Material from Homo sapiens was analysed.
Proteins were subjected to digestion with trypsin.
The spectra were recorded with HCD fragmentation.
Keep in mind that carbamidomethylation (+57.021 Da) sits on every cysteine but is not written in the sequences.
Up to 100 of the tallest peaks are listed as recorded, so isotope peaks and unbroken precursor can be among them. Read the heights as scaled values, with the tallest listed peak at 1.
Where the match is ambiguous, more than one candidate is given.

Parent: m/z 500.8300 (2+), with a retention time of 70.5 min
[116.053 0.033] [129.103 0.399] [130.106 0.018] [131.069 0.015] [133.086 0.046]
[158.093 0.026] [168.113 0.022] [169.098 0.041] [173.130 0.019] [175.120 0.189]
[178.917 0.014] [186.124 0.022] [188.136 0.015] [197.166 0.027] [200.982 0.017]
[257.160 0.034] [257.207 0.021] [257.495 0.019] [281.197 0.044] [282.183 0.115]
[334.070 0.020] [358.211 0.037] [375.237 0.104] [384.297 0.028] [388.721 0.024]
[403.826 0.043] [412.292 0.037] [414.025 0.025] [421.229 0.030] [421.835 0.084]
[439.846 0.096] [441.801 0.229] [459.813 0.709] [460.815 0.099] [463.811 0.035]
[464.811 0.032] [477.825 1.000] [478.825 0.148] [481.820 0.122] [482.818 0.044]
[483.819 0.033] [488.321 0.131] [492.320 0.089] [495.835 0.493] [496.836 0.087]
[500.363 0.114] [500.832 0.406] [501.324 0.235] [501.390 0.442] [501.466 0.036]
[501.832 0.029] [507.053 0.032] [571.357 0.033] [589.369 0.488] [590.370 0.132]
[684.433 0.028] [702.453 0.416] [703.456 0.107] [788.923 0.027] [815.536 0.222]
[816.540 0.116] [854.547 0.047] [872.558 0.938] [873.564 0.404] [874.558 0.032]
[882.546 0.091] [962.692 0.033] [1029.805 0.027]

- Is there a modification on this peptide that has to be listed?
  No, none to report.

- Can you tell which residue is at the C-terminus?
  Arginine, written R.

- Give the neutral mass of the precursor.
  Computed: 999.645 Da. Method: (m/z − 1.00728) × 2.

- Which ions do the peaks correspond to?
  158.093: y1-NH3, 168.113: b2-H2O, 169.098: b2-NH3, 175.120: y1, 186.124: b2, 257.160: y2-NH3, 281.197: b3-H2O, 282.183: b3-NH3, 358.211: y3-NH3, 375.237: y3, 384.297: a4, 412.292: b4, 488.321: y4, 492.320: parent-NH3++, 500.832: parent++, 571.357: y5-H2O, 589.369: y5, 590.370: y5 iso1, 702.453: y6, 703.456: y6 iso1, 815.536: y7, 816.540: y7 iso1, 854.547: y8-H2O, 872.558: y8, 873.564: y8 iso1

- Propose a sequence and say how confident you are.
  KGLLTLTVR
Probability correct: 99%
Alternative assignments: none